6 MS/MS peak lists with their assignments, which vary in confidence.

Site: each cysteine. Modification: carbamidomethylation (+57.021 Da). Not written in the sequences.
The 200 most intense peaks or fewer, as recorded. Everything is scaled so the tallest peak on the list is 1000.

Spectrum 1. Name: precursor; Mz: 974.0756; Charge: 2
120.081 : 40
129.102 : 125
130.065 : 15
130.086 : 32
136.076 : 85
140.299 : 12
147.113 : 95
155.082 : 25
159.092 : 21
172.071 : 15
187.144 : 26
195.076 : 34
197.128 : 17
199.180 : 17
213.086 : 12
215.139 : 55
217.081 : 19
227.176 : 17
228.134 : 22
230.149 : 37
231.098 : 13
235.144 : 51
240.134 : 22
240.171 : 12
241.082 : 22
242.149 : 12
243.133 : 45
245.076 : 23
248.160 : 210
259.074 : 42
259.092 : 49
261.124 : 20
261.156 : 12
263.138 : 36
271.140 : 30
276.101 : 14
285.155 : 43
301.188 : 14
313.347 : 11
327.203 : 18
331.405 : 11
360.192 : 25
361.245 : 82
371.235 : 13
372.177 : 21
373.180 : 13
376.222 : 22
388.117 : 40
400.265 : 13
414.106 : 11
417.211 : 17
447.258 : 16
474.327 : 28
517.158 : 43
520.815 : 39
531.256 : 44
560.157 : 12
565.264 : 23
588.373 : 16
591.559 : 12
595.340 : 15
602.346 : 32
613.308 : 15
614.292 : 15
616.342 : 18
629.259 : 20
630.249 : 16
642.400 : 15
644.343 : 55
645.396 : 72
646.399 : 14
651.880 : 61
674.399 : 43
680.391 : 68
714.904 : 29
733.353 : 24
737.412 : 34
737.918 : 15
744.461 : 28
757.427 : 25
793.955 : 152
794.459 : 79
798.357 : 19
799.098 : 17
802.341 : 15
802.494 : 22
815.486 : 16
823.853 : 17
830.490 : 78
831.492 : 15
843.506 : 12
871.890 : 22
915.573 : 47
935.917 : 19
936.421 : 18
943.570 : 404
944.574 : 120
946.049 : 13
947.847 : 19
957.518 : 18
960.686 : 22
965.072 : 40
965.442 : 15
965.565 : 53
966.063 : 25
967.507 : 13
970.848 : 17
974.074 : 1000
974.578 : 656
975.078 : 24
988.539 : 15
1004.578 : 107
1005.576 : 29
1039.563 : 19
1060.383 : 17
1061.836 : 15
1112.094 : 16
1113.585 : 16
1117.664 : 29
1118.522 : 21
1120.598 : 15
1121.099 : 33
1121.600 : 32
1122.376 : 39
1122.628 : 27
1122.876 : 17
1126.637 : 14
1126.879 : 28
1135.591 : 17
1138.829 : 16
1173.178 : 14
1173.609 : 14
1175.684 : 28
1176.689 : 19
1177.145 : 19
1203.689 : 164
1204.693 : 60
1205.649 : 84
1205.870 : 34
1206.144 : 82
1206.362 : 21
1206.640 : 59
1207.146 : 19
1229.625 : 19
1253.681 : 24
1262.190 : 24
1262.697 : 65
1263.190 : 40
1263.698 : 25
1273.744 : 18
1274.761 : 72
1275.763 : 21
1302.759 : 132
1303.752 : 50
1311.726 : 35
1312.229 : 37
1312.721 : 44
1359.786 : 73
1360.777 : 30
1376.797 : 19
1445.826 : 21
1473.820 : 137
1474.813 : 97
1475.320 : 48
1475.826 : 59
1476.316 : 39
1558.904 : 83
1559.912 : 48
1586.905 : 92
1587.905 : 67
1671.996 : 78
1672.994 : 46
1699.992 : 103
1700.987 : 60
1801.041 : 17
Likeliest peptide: VYLAARGVLPYVGNLITK
Estimated confidence: near certain, 99%
Theoretical neutral mass: 1946.1353 Da
Mass error: +0.7 ppm
Share of listed intensity explained: 72%
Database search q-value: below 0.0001
Order taken from the database: V1-Y2, A5-R6, G7-V8
Interpreted peaks: y1-H2O+ at 129.102 | y1-NH3+ at 130.086 | immonium Y at 136.076 | y1+ at 147.113 | GN internal at 172.071 | IT-CO internal at 187.144 | IT-H2O internal at 197.128 | LI-CO internal at 199.180 | IT internal at 215.139 | LI internal at 227.176 | NL internal at 228.134 | y2-H2O+ at 230.149 | a2+ at 235.144 | y2+ at 248.160 | PY internal at 261.124 | b2+ at 263.138 | VGN internal at 271.140 | GNL internal at 285.155 | PYV internal at 360.192 | y3+ at 361.245 | b3+ at 376.222 | PYVG internal at 417.211 | b4+ at 447.258 | y4+ at 474.327 | b10++ at 520.815 | PYVGN internal at 531.256 | y5+ at 588.373 | b11++ at 602.346 | PYVGNL internal at 644.343 | y6+ at 645.396 | a6+ at 646.399 | b12++ at 651.880 | b6+ at 674.399 | b13++ at 680.391 | b14++ at 737.412 | b14++ iso1 at 737.918 | y7+ at 744.461 | b15++ at 793.955 | b15++ iso1 at 794.459 | a8+ at 802.494 | b8+ at 830.490 | b8+ iso1 at 831.492 | a9+ at 915.573 | b9+ at 943.570 | b9+ iso1 at 944.574 | parent-H2O++ at 965.072 | parent-NH3++ at 965.565 | parent-NH3++ iso1 at 966.063 | parent++ at 974.074 | parent++ iso1 at 974.578 | parent++ iso2 at 975.078 | y9+ at 1004.578 | y9+ iso1 at 1005.576 | y10+ at 1117.664 | b11+ at 1203.689 | b11+ iso1 at 1204.693 | y12+ at 1273.744 | a12+ at 1274.761 | a12+ iso1 at 1275.763 | b12+ at 1302.759 | b12+ iso1 at 1303.752 | b13+ at 1359.786 | a14+ at 1445.826 | b14+ at 1473.820 | b14+ iso1 at 1474.813 | b14+ iso2 at 1475.826 | a15+ at 1558.904 | a15+ iso1 at 1559.912 | b15+ at 1586.905 | b15+ iso1 at 1587.905 | a16+ at 1671.996 | a16+ iso1 at 1672.994 | b16+ at 1699.992 | b16+ iso1 at 1700.987 | b17+ at 1801.041

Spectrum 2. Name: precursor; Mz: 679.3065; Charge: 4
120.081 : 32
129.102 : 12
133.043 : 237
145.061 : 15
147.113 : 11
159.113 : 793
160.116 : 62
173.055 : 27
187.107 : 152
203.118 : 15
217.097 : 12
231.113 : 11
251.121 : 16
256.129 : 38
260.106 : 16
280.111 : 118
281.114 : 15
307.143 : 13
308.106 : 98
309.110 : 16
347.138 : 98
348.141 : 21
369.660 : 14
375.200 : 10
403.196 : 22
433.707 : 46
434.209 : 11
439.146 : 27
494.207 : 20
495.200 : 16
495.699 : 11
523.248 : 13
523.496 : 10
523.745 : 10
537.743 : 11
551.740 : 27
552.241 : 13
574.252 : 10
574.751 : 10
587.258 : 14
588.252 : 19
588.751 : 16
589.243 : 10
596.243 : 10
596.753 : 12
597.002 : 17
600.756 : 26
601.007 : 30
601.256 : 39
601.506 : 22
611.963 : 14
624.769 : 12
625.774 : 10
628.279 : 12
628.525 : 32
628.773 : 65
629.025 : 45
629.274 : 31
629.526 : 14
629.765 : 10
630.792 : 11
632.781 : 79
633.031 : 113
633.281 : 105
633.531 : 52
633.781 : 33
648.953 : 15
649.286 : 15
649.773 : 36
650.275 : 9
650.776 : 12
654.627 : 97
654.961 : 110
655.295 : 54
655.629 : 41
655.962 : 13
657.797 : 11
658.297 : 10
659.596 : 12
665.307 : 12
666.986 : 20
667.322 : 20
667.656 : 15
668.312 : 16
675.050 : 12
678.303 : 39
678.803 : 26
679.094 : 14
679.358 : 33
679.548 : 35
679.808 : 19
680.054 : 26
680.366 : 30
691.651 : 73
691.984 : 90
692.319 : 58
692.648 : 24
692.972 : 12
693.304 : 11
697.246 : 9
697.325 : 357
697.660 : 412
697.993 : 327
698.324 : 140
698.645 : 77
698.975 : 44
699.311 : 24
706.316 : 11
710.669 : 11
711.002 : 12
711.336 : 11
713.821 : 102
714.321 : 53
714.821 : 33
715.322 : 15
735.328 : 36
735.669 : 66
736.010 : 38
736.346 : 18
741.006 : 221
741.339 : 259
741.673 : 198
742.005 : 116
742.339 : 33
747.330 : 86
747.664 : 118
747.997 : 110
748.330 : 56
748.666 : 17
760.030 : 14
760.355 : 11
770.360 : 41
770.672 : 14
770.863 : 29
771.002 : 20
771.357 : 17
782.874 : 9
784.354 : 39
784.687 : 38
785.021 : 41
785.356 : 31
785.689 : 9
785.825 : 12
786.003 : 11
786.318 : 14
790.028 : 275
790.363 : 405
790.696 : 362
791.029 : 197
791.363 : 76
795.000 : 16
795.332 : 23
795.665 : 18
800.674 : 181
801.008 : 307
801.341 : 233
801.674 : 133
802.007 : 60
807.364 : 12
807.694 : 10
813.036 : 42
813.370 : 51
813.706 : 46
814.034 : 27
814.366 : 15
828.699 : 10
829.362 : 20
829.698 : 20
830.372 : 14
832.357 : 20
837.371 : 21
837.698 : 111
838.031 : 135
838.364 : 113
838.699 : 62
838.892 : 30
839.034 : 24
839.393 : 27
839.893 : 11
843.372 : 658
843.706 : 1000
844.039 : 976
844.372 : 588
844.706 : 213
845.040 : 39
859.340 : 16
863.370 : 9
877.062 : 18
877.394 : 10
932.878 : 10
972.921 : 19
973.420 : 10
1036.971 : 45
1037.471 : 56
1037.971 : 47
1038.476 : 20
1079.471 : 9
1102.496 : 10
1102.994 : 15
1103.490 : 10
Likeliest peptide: SVCFMPCRHLAVCTECSRRCK
Estimated confidence: near certain, 99%
Theoretical neutral mass: 2713.1950 Da
Mass error: +0.7 ppm
Share of listed intensity explained: 66%
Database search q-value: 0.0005
Order taken from the database: S1-V2, P6-R8, A11-V12, C13-E15, C16-R19
Interpreted peaks: immonium F at 120.081 | y1-H2O+ at 129.102 | immonium C(cam) at 133.043 | y1+ at 147.113 | a2+ at 159.113 | a2+ iso1 at 160.116 | b2+ at 187.107 | VC internal at 260.106 | CF-CO internal at 280.111 | CF-CO internal iso1 at 281.114 | y2+ at 307.143 | CF internal at 308.106 | CF internal iso1 at 309.110 | b3+ at 347.138 | b3+ iso1 at 348.141 | y6++ at 433.707 | y6++ iso1 at 434.209 | CFM internal at 439.146 | b4+ at 494.207 | b9++ at 588.252 | b9++ iso1 at 588.751 | y9++ at 628.773 | y9++ iso1 at 629.274 | y19++++ at 632.781 | y19++++ iso1 at 633.031 | y19++++ iso2 at 633.281 | y19++++ iso3 at 633.531 | parent-NH3++++ at 675.050 | y16+++ at 697.325 | y16+++ iso1 at 697.660 | y16+++ iso2 at 697.993 | y16+++ iso3 at 698.324 | y11++ at 713.821 | y11++ iso1 at 714.321 | y11++ iso2 at 714.821 | y11++ iso3 at 715.322 | y17+++ at 741.006 | y17+++ iso1 at 741.339 | y17+++ iso2 at 741.673 | y17+++ iso3 at 742.005 | y12++ at 770.360 | y12++ iso1 at 770.863 | y18+++ at 790.028 | y18+++ iso1 at 790.363 | y18+++ iso2 at 790.696 | y18+++ iso3 at 791.029 | y13++ at 838.892 | y13++ iso1 at 839.393 | y13++ iso2 at 839.893 | y19+++ at 843.372 | y19+++ iso1 at 843.706 | y19+++ iso2 at 844.039 | y19+++ iso3 at 844.372 | y16-NH3++ at 1036.971 | y16-NH3++ iso1 at 1037.471 | y16-NH3++ iso2 at 1037.971 | y16-NH3++ iso3 at 1038.476 | y8-NH3+ at 1079.471 | y17-NH3++ at 1102.496 | y17-NH3++ iso1 at 1102.994 | y17-NH3++ iso2 at 1103.490

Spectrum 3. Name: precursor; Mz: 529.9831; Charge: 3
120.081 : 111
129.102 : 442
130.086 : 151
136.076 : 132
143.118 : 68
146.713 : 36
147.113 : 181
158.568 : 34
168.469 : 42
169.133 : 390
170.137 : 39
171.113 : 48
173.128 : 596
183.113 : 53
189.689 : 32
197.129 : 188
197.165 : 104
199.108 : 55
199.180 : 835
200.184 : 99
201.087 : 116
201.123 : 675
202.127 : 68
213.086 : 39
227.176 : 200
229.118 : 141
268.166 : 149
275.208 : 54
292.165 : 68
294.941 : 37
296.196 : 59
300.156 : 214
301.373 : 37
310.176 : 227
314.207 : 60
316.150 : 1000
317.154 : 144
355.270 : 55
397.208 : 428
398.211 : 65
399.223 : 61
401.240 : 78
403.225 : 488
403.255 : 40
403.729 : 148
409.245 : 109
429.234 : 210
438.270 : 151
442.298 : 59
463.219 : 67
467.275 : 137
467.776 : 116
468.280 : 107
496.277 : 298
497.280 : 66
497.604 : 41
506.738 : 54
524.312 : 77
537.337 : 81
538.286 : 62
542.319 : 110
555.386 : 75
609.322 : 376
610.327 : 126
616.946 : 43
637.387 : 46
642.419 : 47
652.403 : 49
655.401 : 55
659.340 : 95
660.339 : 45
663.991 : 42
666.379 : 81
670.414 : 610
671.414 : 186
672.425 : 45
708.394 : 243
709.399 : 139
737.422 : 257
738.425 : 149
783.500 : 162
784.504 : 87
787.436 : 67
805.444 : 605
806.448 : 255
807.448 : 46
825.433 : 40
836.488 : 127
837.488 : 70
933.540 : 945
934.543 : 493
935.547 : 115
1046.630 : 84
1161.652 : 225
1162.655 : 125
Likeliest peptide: IISLDLPVAEVYKK
Estimated confidence: near certain, 99%
Theoretical neutral mass: 1586.9283 Da
Mass error: -0.6 ppm
Share of listed intensity explained: 53%
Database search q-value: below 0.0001
Order taken from the database: none
Interpreted peaks: y1-H2O+ at 129.102 | y1-NH3+ at 130.086 | immonium Y at 136.076 | y1+ at 147.113 | a2+ at 199.180 | a2+ iso1 at 200.184 | b2+ at 227.176 | PVA internal at 268.166 | y2+ at 275.208 | b3-H2O+ at 296.196 | VAE internal at 300.156 | b3+ at 314.207 | SLD internal at 316.150 | SLD internal iso1 at 317.154 | PVAE internal at 397.208 | PVAE internal iso1 at 398.211 | VAEV internal at 399.223 | ISLD internal at 429.234 | y3+ at 438.270 | AEVY internal at 463.219 | y8++ at 467.275 | y8++ iso1 at 467.776 | y8++ iso2 at 468.280 | PVAEV internal at 496.277 | PVAEV internal iso1 at 497.280 | parent-NH3+++ at 524.312 | y4+ at 537.337 | b5+ at 542.319 | b6-H2O+ at 637.387 | b6+ at 655.401 | PVAEVY internal at 659.340 | PVAEVY internal iso1 at 660.339 | y5+ at 666.379 | y6+ at 737.422 | y6+ iso1 at 738.425 | y7+ at 836.488 | y7+ iso1 at 837.488 | y8+ at 933.540 | y8+ iso1 at 934.543 | y8+ iso2 at 935.547 | y9+ at 1046.630 | y10+ at 1161.652 | y10+ iso1 at 1162.655

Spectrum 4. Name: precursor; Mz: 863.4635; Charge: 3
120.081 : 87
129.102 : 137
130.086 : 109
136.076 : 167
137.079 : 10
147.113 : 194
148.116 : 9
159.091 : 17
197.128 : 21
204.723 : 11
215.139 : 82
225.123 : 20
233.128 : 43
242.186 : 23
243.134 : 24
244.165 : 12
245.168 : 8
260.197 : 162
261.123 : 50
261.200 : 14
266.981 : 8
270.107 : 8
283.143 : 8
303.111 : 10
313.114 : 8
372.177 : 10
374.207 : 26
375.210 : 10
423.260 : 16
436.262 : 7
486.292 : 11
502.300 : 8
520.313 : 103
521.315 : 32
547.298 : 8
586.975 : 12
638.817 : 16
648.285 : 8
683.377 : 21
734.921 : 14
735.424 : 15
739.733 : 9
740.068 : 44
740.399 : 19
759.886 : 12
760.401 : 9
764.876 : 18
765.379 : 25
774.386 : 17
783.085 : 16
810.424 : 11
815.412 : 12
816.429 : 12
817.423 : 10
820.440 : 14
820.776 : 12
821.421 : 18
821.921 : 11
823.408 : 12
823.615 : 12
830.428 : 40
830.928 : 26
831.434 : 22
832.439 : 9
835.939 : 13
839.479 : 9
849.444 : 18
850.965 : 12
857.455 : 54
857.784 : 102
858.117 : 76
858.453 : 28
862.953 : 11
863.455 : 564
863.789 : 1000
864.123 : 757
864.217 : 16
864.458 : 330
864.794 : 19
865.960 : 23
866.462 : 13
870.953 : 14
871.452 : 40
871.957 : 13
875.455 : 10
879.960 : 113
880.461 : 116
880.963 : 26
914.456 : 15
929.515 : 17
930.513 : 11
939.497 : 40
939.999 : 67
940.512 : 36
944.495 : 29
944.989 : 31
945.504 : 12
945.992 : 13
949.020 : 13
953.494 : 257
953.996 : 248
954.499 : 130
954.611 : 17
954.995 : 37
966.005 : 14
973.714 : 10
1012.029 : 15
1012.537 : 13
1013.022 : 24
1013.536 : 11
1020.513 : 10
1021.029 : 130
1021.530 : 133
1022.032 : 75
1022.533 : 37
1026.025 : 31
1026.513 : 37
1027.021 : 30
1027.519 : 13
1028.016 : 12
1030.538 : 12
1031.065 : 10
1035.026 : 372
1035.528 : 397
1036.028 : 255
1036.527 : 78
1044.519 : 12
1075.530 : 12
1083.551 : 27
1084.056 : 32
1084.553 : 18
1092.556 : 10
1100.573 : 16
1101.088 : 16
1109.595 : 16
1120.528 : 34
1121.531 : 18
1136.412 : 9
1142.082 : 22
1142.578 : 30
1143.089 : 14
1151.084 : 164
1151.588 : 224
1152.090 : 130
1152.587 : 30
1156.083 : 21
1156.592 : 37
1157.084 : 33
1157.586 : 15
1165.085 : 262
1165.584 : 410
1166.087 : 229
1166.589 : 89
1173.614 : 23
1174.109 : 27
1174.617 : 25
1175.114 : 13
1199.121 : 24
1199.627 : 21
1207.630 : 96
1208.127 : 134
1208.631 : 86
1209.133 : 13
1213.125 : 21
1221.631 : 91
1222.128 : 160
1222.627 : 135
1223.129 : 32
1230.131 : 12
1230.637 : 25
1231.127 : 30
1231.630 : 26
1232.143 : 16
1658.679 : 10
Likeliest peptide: EIESAYGVRDRGNVIVFYPYLK
Estimated confidence: very likely, 90%
Theoretical neutral mass: 2587.3435 Da
Mass error: +9.7 ppm
Share of listed intensity explained: 77%
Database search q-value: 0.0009
Order taken from the database: S4-D10, G12-I15
Interpreted peaks: immonium F at 120.081 | y1-H2O+ at 129.102 | y1-NH3+ at 130.086 | immonium Y at 136.076 | immonium Y iso1 at 137.079 | y1+ at 147.113 | y1+ iso1 at 148.116 | a2+ at 215.139 | b2-H2O+ at 225.123 | YP-CO internal at 233.128 | y2-H2O+ at 242.186 | b2+ at 243.134 | y2+ at 260.197 | YP internal at 261.123 | y2+ iso1 at 261.200 | b3+ at 372.177 | PYL internal at 374.207 | PYL internal iso1 at 375.210 | y3+ at 423.260 | y4-H2O+ at 502.300 | y4+ at 520.313 | y4+ iso1 at 521.315 | b11++ at 638.817 | y5+ at 683.377 | y12++ at 734.921 | y12++ iso1 at 735.424 | y19+++ at 739.733 | b14-H2O++ at 764.876 | b14-H2O++ iso1 at 765.379 | y21+++ at 820.440 | y21+++ iso1 at 820.776 | b15-H2O++ at 821.421 | b15-H2O++ iso1 at 821.921 | parent-H2O+++ at 857.455 | parent-NH3+++ at 857.784 | parent-NH3+++ iso1 at 858.117 | parent-NH3+++ iso2 at 858.453 | parent+++ at 863.455 | parent+++ iso1 at 863.789 | parent+++ iso2 at 864.123 | parent+++ iso3 at 864.458 | b16-H2O++ at 870.953 | b16-NH3++ at 871.452 | b16-NH3++ iso1 at 871.957 | b16++ at 879.960 | b16++ iso1 at 880.461 | b16++ iso2 at 880.963 | y7+ at 929.515 | y7+ iso1 at 930.513 | b17-H2O++ at 944.495 | b17-H2O++ iso1 at 944.989 | b17++ at 953.494 | b17++ iso1 at 953.996 | b17++ iso2 at 954.499 | b17++ iso3 at 954.995 | b18-H2O++ at 1026.025 | b18-NH3++ at 1026.513 | b18-NH3++ iso1 at 1027.021 | b18-NH3++ iso2 at 1027.519 | b18-NH3++ iso3 at 1028.016 | b18++ at 1035.026 | b18++ iso1 at 1035.528 | b18++ iso2 at 1036.028 | b18++ iso3 at 1036.527 | b19++ at 1083.551 | b19++ iso1 at 1084.056 | b19++ iso2 at 1084.553 | y19-NH3++ at 1100.573 | b10+ at 1120.528 | b10+ iso1 at 1121.531 | b20-H2O++ at 1156.083 | b20-H2O++ iso1 at 1156.592 | b20-H2O++ iso2 at 1157.084 | b20-H2O++ iso3 at 1157.586 | b20++ at 1165.085 | b20++ iso1 at 1165.584 | b20++ iso2 at 1166.087 | b20++ iso3 at 1166.589 | y20++ at 1173.614 | y20++ iso1 at 1174.109 | y20++ iso2 at 1174.617 | y20++ iso3 at 1175.114 | b21++ at 1221.631 | b21++ iso1 at 1222.128 | b21++ iso2 at 1222.627 | b21++ iso3 at 1223.129

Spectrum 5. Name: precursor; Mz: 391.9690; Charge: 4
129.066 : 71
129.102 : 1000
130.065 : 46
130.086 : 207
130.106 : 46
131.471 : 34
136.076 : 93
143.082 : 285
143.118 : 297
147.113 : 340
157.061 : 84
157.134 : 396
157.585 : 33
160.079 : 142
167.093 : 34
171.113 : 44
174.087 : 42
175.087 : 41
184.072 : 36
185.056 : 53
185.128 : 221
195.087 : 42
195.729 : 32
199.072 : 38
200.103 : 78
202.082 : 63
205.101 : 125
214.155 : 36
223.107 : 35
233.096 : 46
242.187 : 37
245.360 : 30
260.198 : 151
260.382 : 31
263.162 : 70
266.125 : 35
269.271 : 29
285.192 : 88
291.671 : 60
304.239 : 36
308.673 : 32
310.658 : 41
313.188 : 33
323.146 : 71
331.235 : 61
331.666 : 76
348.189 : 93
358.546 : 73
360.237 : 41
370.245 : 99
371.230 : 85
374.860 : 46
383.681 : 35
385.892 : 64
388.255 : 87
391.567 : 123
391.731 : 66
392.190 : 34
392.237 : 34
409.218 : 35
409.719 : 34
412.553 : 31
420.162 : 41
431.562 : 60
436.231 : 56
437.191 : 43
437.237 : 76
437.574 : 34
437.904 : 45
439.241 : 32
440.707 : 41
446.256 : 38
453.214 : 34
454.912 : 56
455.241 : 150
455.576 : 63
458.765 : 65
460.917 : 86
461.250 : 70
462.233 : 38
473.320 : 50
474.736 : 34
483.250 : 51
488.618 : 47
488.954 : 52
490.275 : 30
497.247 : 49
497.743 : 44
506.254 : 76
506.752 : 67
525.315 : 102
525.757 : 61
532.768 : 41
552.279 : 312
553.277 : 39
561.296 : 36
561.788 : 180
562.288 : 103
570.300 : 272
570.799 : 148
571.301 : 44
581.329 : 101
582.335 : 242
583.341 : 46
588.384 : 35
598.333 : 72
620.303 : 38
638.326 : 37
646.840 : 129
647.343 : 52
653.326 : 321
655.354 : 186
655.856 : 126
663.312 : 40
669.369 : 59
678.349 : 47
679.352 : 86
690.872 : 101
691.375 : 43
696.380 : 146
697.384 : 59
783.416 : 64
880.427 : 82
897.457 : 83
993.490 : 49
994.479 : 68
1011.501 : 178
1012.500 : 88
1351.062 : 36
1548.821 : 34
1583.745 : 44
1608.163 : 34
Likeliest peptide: IAAGIKNNSNGHQLK
Estimated confidence: near certain, 99%
Theoretical neutral mass: 1563.8481 Da
Mass error: -0.8 ppm
Share of listed intensity explained: 64%
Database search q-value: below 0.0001
Order taken from the database: I1-A2
Interpreted peaks: AG internal at 129.066 | y1-H2O+ at 129.102 | y1-NH3+ at 130.086 | y1-H2O+ iso1 at 130.106 | AA internal at 143.082 | GI-CO internal at 143.118 | y1+ at 147.113 | a2+ at 157.134 | GH-CO internal at 167.093 | GI internal at 171.113 | NS-CO internal at 174.087 | NS-H2O internal at 184.072 | b2+ at 185.128 | GH internal at 195.087 | AAG internal at 200.103 | NS internal at 202.082 | y2-H2O+ at 242.187 | y2+ at 260.198 | y4++ at 263.162 | HQ internal at 266.125 | a4+ at 285.192 | y5++ at 291.671 | b4+ at 313.188 | GHQ internal at 323.146 | y3-H2O+ at 370.245 | y3-NH3+ at 371.230 | y3+ at 388.255 | GHQL internal at 436.231 | NGHQ internal at 437.191 | y12+++ at 437.237 | y12+++ iso1 at 437.574 | y12+++ iso2 at 437.904 | y13+++ at 460.917 | y13+++ iso1 at 461.250 | y9-H2O++ at 497.247 | y9++ at 506.254 | y9++ iso1 at 506.752 | y4+ at 525.315 | y10-H2O++ at 561.296 | y10-NH3++ at 561.788 | y10-NH3++ iso1 at 562.288 | y10++ at 570.300 | y10++ iso1 at 570.799 | y10++ iso2 at 571.301 | y5+ at 582.335 | y5+ iso1 at 583.341 | y12-NH3++ at 646.840 | y12-NH3++ iso1 at 647.343 | y12++ at 655.354 | y12++ iso1 at 655.856 | y6-NH3+ at 679.352 | y13++ at 690.872 | y13++ iso1 at 691.375 | y6+ at 696.380 | y6+ iso1 at 697.384 | y7+ at 783.416 | y8-NH3+ at 880.427 | y8+ at 897.457 | y9-H2O+ at 993.490 | y9-NH3+ at 994.479 | y9+ at 1011.501 | y9+ iso1 at 1012.500

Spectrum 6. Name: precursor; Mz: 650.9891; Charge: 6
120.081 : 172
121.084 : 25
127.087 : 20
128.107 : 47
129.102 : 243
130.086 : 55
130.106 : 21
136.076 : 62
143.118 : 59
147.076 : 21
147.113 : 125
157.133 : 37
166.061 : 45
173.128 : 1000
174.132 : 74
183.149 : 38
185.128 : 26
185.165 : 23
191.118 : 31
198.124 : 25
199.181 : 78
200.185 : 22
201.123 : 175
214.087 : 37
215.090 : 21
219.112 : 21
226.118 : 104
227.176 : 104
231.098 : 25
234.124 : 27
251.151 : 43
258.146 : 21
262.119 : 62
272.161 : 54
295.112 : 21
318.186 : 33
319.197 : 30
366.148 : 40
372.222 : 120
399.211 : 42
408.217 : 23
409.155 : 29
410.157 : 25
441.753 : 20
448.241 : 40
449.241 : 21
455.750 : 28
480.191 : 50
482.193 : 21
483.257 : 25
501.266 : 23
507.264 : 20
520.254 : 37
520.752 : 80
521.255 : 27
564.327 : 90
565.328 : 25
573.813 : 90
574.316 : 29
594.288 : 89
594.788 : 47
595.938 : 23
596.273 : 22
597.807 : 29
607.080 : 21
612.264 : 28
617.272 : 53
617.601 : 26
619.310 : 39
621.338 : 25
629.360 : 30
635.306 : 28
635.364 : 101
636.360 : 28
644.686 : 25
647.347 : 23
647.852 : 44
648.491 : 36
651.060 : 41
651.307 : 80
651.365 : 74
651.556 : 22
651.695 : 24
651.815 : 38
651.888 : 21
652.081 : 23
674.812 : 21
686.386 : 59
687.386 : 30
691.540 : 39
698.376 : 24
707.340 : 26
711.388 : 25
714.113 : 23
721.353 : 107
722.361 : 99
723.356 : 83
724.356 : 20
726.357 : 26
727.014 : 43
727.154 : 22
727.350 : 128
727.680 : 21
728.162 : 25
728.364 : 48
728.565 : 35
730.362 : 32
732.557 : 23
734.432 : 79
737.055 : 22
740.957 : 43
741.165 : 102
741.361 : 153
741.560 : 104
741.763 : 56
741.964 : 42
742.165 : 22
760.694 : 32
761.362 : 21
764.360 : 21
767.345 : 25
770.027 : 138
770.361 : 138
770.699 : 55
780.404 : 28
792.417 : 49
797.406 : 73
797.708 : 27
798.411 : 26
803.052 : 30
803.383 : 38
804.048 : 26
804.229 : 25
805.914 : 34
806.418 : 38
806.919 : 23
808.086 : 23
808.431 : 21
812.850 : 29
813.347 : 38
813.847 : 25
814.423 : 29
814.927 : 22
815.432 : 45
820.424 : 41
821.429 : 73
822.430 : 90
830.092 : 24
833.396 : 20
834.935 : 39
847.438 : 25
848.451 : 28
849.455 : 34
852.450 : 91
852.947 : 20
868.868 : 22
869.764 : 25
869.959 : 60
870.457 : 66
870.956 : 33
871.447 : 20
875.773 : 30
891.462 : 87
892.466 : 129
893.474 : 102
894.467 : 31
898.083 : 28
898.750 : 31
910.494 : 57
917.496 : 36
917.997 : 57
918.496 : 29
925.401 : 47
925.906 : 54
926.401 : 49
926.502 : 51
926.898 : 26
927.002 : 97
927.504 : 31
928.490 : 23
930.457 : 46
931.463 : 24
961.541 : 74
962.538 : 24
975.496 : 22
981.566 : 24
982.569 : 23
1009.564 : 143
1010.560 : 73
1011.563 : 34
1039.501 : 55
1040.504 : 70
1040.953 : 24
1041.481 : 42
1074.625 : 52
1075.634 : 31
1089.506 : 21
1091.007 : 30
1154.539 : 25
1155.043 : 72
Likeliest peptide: SIAIMRPNNLVHFTESKLPQM[Oxidation]ETEGMDEGKEPQK
Estimated confidence: toss-up, 55%
Close rivals: SIAIMRPNNLVHFTESKLPQMETEGM[Oxidation]DEGKEPQK - long shot, 35%
The site of the modification is ambiguous.
Interpreted peaks for the first candidate: immonium F at 120.081 | immonium F iso1 at 121.084 | y1-H2O+ at 129.102 | y1-NH3+ at 130.086 | y1-H2O+ iso1 at 130.106 | y1+ at 147.113 | a2+ at 173.128 | a2+ iso1 at 174.132 | b2+ at 201.123 | y2-NH3+ at 258.146 | b3+ at 272.161 | y3+ at 372.222 | y7-H2O++ at 399.211 | y7++ at 408.217 | y4-H2O+ at 483.257 | y4+ at 501.266 | y16+++ at 617.272 | y16+++ iso1 at 617.601 | y5+ at 629.360 | y12++ at 674.812 | y6+ at 686.386 | y6+ iso1 at 687.386 | y7-H2O+ at 797.406 | y7-H2O+ iso1 at 798.411 | y14++ at 812.850 | y14++ iso1 at 813.347 | y14++ iso2 at 813.847 | y7+ at 815.432 | y23+++ at 898.083 | y16++ at 925.401 | y16++ iso1 at 925.906 | y16++ iso2 at 926.401 | y16++ iso3 at 926.898 | y8+ at 930.457 | y8+ iso1 at 931.463 | y19++ at 1089.506

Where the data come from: Digested with trypsin. Precursors were fragmented using HCD; instrument: Orbitrap Exploris 480.